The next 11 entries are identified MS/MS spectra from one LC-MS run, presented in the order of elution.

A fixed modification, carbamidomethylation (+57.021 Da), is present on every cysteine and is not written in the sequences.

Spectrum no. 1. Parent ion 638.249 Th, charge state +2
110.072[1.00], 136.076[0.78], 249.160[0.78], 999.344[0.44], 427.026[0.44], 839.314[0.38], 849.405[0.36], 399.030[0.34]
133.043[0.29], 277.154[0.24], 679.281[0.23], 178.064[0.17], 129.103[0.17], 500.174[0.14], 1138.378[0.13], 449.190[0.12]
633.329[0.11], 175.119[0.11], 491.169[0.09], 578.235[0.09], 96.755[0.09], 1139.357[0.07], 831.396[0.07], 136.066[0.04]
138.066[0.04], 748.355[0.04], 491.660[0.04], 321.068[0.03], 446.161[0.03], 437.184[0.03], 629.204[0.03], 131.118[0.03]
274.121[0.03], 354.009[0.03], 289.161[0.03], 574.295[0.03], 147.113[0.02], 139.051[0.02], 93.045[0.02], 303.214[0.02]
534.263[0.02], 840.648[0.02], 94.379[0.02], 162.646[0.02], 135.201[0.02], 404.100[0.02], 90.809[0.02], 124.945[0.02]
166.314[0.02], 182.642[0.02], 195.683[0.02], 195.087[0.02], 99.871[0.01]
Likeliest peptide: YLCCTECNR [99%]
Matched intensity: 52% | Bonds covered: 7 of 8 | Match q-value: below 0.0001
Labelled peaks:
133.043,immonium C(cam)
136.076,immonium Y
175.119,y1
249.160,a2
274.121,int. LC
277.154,b2
289.161,y2
321.068,int. CC
437.184,b3
449.190,y3
491.169,y7-H2O++
491.660,y7-NH3++
500.174,y7++
578.235,y4
679.281,y5
839.314,y6
999.344,y7

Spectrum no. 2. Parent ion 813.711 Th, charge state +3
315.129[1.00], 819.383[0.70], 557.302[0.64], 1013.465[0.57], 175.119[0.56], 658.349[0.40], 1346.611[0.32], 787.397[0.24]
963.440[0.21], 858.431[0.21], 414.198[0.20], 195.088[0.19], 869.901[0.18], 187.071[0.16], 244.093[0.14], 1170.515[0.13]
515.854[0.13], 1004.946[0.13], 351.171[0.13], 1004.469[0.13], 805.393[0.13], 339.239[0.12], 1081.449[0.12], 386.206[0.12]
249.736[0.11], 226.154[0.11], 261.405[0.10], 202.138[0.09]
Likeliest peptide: ADQVTGETPGHGSSAWAETPGIDR [90%]
Matched intensity: 77% | Bonds covered: 10 of 23 | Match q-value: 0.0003
Labelled peaks:
175.119,y1
187.071,b2
195.088,int. GH
244.093,int. DQ
315.129,b3
386.206,y3-NH3
414.198,b4
557.302,y5
658.349,y6
787.397,y7
819.383,y16++
858.431,y8
869.901,y17++
1004.469,y20-H2O++
1004.946,y20-NH3++
1013.465,y20++

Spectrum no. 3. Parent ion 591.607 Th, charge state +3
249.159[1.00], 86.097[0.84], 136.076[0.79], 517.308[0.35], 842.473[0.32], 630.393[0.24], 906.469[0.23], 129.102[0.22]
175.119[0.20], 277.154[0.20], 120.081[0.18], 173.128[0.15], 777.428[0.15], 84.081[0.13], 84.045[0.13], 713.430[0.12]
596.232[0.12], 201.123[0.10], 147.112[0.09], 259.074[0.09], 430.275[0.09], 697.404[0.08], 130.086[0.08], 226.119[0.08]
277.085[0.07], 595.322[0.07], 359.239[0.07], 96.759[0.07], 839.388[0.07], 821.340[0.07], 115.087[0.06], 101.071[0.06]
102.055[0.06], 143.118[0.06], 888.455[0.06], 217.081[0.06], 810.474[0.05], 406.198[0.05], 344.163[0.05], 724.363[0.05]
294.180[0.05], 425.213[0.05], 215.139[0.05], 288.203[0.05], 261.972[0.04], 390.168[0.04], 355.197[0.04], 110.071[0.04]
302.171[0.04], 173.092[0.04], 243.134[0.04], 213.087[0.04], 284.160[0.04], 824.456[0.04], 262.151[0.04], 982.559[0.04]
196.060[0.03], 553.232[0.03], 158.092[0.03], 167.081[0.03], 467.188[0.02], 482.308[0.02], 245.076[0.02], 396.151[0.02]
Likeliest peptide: (ac)-TDHAEPQIDEGLYSR [99%]
Matched intensity: 34% | Bonds covered: 10 of 14 | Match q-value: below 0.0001
Labelled peaks:
84.045,immonium E-H2O
86.097,immonium L/I
101.071,immonium Q
102.055,immonium E
110.071,immonium H
136.076,immonium Y
158.092,y1-NH3
175.119,y1
262.151,y2
396.151,b3
425.213,y3
467.188,b4
595.322,y5
596.232,b5
724.363,y6
821.340,b7
839.388,y7
Apparently also in the isolation window: YIEM(ox)ISAAIR (2+, m/z 591.81): b2 277.154, y2 288.203, y3 359.239, b3 406.198, y4 430.275, y5 517.308, b4 553.232, y6 630.393, y7 777.428, y8 906.469

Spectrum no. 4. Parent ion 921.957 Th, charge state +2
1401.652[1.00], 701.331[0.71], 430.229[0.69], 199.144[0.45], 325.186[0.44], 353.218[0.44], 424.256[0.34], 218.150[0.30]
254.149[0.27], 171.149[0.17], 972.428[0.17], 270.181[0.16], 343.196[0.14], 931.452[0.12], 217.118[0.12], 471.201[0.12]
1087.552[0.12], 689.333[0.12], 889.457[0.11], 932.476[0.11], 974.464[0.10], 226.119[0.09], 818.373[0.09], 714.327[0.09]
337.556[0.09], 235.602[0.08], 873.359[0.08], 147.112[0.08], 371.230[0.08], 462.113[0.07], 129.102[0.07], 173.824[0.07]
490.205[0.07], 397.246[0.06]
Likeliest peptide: VVATAPGCGVIECVPDAK [99%]
Matched intensity: 73% | Bonds covered: 11 of 17 | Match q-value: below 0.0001
Labelled peaks:
129.102,y1-H2O
147.112,y1
171.149,a2
199.144,b2
218.150,y2
226.119,int. APG
270.181,b3
343.196,int. VATA
353.218,b4-H2O
371.230,b4
424.256,b5-H2O
430.229,y4
471.201,int. PGCGV
689.333,y6
701.331,y13++
818.373,y7
931.452,y8
1087.552,y10
1401.652,y13

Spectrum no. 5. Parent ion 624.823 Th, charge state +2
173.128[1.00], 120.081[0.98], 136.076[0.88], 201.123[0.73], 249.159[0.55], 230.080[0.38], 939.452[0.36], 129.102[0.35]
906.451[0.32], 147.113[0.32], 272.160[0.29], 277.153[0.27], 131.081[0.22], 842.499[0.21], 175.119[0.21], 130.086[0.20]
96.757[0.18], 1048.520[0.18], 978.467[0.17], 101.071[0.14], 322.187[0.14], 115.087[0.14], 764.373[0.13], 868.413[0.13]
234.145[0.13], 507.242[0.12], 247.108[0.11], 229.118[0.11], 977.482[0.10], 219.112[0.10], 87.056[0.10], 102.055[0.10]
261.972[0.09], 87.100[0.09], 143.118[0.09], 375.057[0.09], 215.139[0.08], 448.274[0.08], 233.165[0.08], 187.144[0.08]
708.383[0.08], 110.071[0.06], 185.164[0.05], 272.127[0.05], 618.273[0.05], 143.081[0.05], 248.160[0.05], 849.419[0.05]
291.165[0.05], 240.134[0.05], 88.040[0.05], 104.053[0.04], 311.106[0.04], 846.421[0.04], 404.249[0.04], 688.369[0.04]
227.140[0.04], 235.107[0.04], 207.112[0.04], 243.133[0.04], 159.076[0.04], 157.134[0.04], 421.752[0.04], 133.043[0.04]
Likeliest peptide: SLAAGGLCSWVK [90%]
Matched intensity: 32% | Bonds covered: 5 of 11 | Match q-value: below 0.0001
Labelled peaks:
129.102,y1-H2O
130.086,y1-NH3
133.043,immonium C(cam)
147.113,y1
173.128,a2
201.123,b2
272.160,b3
849.419,y7
906.451,y8
977.482,y9
1048.520,y10

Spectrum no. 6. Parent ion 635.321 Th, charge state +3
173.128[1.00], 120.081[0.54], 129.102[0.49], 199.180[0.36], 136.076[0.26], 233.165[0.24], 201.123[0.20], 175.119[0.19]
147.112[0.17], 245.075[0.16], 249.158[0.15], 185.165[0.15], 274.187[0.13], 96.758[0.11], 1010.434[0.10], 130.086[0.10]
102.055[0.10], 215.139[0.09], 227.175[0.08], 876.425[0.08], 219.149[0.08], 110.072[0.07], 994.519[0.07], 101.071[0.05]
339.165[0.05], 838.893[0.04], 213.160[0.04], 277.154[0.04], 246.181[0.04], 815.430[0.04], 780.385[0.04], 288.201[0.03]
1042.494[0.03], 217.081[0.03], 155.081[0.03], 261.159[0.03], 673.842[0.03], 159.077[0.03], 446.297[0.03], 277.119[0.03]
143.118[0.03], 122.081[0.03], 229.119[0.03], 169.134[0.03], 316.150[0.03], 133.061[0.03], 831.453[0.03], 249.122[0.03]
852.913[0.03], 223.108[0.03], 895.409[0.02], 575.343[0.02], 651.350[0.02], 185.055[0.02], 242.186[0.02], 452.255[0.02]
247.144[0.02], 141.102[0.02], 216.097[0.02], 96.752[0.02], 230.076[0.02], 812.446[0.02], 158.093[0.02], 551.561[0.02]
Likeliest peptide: SLDEIKNLDADDESLVK [99%]
Matched intensity: 39% | Bonds covered: 8 of 16 | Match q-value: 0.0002
Labelled peaks:
102.055,immonium E
129.102,y1-H2O
130.086,y1-NH3
147.112,y1
173.128,a2
201.123,b2
215.139,y4-NH3++
246.181,y2
316.150,b3
446.297,y4
575.343,y5
673.842,y12++
876.425,y8

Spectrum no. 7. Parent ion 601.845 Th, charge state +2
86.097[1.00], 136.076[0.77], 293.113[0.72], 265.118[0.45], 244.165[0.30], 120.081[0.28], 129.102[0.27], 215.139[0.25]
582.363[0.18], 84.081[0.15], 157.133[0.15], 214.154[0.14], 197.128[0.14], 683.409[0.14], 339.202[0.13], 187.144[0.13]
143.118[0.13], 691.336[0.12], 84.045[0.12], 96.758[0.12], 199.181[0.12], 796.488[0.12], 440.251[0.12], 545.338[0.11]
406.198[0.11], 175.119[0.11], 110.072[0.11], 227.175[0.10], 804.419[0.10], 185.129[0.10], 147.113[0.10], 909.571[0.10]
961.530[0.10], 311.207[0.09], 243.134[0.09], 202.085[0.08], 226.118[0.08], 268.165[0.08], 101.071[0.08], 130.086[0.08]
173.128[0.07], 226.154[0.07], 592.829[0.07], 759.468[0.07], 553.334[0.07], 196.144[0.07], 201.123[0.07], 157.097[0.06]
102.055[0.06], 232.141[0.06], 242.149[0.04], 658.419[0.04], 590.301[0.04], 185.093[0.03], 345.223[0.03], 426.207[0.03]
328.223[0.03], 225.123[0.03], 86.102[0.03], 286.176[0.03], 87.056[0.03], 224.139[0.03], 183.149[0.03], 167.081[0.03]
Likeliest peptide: QLSDTISIIGR [90%]
Matched intensity: 23% | Bonds covered: 7 of 10 | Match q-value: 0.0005
Labelled peaks:
84.045,immonium Q-NH3
86.097,immonium L/I
101.071,a1
175.119,y1
214.154,a2
224.139,b2-H2O
225.123,b2-NH3
232.141,y2
242.149,b2
345.223,y3
545.338,y5
592.829,parent-H2O++
658.419,y6
759.468,y7
961.530,y9

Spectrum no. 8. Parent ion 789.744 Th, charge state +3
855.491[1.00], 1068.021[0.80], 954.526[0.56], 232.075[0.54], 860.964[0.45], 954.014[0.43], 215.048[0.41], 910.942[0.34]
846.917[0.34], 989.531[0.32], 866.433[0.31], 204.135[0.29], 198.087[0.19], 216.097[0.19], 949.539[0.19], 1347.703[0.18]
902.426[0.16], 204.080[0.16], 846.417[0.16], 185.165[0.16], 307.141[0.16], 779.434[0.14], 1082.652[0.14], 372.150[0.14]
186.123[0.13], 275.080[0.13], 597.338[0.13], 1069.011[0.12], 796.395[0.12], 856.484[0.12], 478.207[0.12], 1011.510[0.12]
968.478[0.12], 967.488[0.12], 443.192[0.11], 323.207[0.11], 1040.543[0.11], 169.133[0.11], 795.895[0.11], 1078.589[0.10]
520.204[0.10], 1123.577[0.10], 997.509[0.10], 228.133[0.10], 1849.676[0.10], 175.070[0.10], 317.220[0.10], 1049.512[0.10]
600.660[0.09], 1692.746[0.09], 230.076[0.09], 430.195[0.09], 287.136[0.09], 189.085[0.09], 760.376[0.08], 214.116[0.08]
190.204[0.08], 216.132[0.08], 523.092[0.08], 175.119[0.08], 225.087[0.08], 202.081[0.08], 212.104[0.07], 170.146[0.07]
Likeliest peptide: SSNTASVYFDNVKVPVENVLGK [90%]
Matched intensity: 35% | Bonds covered: 9 of 21 | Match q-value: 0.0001
Labelled peaks:
175.070,b2
186.123,y2-H2O
204.135,y2
287.136,int. NTA
317.220,y3
372.150,b4-H2O
443.192,b5-H2O
779.434,y14++
796.395,b15-H2O++
846.417,b16-NH3++
855.491,y8
860.964,y15++
910.942,b17-NH3++
954.014,y17++
989.531,y18++
1082.652,y10

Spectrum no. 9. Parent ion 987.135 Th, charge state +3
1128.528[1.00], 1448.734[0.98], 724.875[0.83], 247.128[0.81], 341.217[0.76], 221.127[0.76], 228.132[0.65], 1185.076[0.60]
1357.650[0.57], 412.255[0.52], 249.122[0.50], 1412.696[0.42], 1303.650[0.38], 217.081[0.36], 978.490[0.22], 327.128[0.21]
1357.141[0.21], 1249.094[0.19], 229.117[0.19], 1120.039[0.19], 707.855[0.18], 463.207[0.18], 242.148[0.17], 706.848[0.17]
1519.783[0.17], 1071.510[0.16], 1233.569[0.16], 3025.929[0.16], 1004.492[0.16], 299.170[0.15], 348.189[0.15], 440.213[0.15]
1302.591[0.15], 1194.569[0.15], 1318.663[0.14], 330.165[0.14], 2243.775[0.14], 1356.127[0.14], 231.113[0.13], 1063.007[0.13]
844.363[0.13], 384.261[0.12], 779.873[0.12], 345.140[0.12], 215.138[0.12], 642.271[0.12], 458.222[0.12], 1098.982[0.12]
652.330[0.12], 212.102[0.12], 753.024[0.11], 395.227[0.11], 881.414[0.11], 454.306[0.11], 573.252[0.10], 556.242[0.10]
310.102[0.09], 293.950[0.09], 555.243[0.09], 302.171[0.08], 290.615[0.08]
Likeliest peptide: FTFGVDAVSTHHIPSIESSENLQTDLD [90%]
Matched intensity: 43% | Bonds covered: 7 of 26 | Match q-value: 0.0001
Labelled peaks:
221.127,a2
229.117,y2-H2O
231.113,b2-H2O
247.128,y2
249.122,b2
327.128,int. QTD-H2O
330.165,int. SIE
345.140,int. QTD
458.222,int. LQTD
463.207,y4
573.252,y5-H2O
706.848,b13++
1071.510,b20++
1128.528,b21++
1185.076,b22++
1249.094,b23++
1356.127,y25++
1357.141,b25++
1357.650,b25++ isotope
1412.696,b13

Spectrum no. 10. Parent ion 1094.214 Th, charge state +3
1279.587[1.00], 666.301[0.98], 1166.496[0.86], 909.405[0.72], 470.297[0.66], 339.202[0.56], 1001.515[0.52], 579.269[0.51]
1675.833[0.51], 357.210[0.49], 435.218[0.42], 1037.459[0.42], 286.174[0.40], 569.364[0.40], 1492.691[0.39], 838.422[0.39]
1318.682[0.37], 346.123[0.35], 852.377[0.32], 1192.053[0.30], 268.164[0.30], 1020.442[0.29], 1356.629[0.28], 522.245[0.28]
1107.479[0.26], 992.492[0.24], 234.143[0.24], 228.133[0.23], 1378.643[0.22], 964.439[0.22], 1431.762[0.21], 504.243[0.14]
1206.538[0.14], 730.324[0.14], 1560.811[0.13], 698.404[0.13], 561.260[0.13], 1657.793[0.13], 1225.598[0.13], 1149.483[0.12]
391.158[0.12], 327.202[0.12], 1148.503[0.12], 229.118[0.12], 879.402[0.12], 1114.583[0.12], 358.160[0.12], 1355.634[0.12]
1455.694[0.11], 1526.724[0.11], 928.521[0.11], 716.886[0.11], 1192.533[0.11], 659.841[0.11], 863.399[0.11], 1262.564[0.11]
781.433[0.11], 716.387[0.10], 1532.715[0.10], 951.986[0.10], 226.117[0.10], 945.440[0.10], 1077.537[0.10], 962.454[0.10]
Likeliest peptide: AITALVETFKEDLEDINVIEQGWSGSSNKS [99%]
Matched intensity: 81% | Bonds covered: 21 of 29 | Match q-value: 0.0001
Labelled peaks:
228.133,int. IN
229.118,int. VE
234.143,y2
268.164,b3-H2O
286.174,b3
327.202,int. INV
339.202,b4-H2O
357.210,b4
358.160,int. EDL
435.218,y4
470.297,b5
504.243,y5-H2O
522.245,y5
561.260,y6-H2O
569.364,b6
579.269,y6
659.841,b12++
666.301,y7
698.404,b7
716.387,b13++
716.886,b13++ isotope
781.433,b8-H2O
838.422,b15++
852.377,y8
909.405,y9
928.521,b9-H2O
951.986,b17++
1001.515,b18++
1020.442,y10-NH3
1037.459,y10
1148.503,y11-H2O
1149.483,y11-NH3
1166.496,y11
1262.564,y12-NH3
1279.587,y12
1318.682,b12
1356.629,y24++
1378.643,y13
1431.762,b13
1492.691,y14
1560.811,b14
1675.833,b15

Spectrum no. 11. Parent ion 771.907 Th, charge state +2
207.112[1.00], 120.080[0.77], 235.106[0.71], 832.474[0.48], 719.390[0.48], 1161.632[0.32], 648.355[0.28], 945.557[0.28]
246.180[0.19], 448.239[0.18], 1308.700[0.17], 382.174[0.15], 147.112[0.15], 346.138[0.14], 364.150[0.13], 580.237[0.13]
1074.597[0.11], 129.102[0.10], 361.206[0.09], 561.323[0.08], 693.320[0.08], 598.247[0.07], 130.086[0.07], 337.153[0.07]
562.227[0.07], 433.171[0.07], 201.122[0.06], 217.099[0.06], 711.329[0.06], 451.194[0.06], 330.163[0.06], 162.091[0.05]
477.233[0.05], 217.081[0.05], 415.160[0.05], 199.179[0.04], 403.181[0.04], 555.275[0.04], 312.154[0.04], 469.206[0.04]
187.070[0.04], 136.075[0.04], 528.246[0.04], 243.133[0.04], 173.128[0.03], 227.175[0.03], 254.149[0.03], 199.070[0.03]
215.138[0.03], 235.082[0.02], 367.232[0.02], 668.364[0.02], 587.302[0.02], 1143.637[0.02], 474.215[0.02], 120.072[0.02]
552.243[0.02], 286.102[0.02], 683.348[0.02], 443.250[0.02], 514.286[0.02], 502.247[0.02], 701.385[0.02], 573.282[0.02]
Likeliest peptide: SFFSEIIASISDVK [99%]
Matched intensity: 91% | Bonds covered: 12 of 13 | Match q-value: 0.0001
Labelled peaks:
120.080,immonium F
129.102,y1-H2O
130.086,y1-NH3
147.112,y1
173.128,int. SI-CO
199.070,int. SE-H2O
199.179,int. II-CO
201.122,int. SI
207.112,a2
215.138,int. EI-CO
217.081,int. SE
217.099,b2-H2O
227.175,int. II
235.106,b2
243.133,int. EI
246.180,y2
312.154,int. SEI-H2O
330.163,int. SEI
346.138,int. FSE-H2O
361.206,y3
364.150,int. FSE
382.174,b3
403.181,int. SISD
443.250,int. SEII
448.239,y4
451.194,b4-H2O
469.206,b4
477.233,int. FSEI
561.323,y5
580.237,b5-H2O
598.247,b5
648.355,y6
693.320,b6-H2O
701.385,y7-H2O
711.329,b6
719.390,y7
832.474,y8
945.557,y9
1074.597,y10
1161.632,y11
1308.700,y12

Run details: The material is from Trichoplax sp. H2. Recorded for this sample: material: whole animals. Protease for the digest: trypsin. The peptide ions were fragmented by HCD; the mass spectrometer was Q Exactive.